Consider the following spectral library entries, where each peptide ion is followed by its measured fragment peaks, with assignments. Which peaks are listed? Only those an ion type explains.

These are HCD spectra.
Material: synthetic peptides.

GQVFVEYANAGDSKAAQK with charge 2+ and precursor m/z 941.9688
120.081   10.7 <Imm-F>
169.060   12.5 <b2-NH3>
186.087   100.0 <b2>
219.150   19.8 <internal VF-CO>
247.144   31.8 <internal VF>
285.156   73.5 <b3>
346.211   17.0 <y3>
376.187   9.9 <internal FVE>
404.228   11.9 <a4>
417.248   17.5 <y4>
432.224   28.6 <b4>
531.287   12.6 <b5>
632.370   33.4 <y6>
747.396   9.5 <y7>
804.421   31.1 <y8>
875.459   19.9 <y9>
972.476   8.7 <y10-NH3>
989.493   29.6 <y10>
1060.539   42.4 <y11>
1206.563   11.0 <y12-NH3>
1223.597   41.6 <y12>
1334.629   9.6 <y13-H2O>
1335.634   10.0 <y13-NH3>
1352.644   40.4 <y13>
1451.706   27.8 <y14>
1598.769   12.3 <y15>
1599.775   14.9 <y15 iso1>
Estimated confidence: near certain